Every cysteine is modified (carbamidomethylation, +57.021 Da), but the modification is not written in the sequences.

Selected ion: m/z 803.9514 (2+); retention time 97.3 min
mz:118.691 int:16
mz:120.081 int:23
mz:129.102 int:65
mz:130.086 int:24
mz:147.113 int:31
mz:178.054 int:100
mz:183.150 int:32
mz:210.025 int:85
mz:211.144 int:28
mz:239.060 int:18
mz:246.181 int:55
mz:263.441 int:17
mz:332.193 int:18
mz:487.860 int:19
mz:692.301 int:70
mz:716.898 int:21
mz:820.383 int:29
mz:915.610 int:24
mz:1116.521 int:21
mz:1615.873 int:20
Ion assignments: 147.113: y1, 246.181: y2, 915.610: y8, 692.301: b6, 129.102: y1-H2O, 130.086: y1-NH3, 120.081: imm. F
Candidate peptides:
* GRYEADKPLAFLVK, probability 90%
Molecular formula: C75H119N19O20; Calculated mass: 1605.8879 Da; Precursor mass error: +0.2 ppm; Explained intensity: 41%; From protein: G domain-containing protein (LtaPh_3527800, A0A640KT56); Location: 525-538

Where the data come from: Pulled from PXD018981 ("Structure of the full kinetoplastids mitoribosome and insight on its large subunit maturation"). Species listed for the study: Leishmania tarentolae and Trypanosoma cruzi cruzi. The protease used was trypsin. Recorded with HCD fragmentation (instrument: Q Exactive).